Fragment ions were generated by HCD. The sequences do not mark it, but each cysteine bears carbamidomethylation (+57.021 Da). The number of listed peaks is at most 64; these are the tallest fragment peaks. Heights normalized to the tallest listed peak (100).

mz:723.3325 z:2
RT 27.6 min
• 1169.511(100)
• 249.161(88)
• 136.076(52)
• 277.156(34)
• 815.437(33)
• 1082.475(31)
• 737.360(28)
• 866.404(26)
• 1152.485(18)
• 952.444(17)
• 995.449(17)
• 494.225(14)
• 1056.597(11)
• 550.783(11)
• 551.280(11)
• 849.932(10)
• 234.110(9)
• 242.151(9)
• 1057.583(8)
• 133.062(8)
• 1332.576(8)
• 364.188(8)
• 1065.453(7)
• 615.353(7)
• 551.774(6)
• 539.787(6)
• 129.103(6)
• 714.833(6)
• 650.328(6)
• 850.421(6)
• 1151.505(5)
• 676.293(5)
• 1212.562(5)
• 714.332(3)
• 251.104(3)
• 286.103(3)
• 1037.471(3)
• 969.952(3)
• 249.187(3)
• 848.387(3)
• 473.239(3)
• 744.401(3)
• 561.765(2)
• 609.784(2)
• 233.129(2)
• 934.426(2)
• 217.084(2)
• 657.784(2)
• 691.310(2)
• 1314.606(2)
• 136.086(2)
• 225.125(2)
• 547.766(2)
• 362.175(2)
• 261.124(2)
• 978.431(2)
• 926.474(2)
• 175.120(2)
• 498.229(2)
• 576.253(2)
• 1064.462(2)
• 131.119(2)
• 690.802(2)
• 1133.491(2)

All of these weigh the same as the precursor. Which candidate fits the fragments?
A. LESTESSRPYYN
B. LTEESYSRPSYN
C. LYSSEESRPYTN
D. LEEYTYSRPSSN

The answer is C.

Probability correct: 0.99
Fragment assignments: 133.062 = y1; 136.076 = imm. Y; 217.084 = y2-NH3; 233.129 = int(PY-CO); 234.110 = y2; 249.161 = a2; 251.104 = int(YS); 261.124 = int(PY); 277.156 = b2; 362.175 = int(PYT); 364.188 = b3; 494.225 = y4; 498.229 = y8²⁺; 576.253 = y10-H2O²⁺; 650.328 = y5; 657.784 = y11-H2O²⁺; 714.332 = prec-H2O²⁺; 737.360 = y6; 848.387 = y7-H2O; 866.404 = y7; 934.426 = b8-H2O; 952.444 = b8; 978.431 = y8-NH3; 995.449 = y8; 1064.462 = y9-H2O; 1065.453 = y9-NH3; 1082.475 = y9; 1151.505 = y10-H2O; 1152.485 = y10-NH3; 1169.511 = y10; 1212.562 = b10; 1332.576 = y11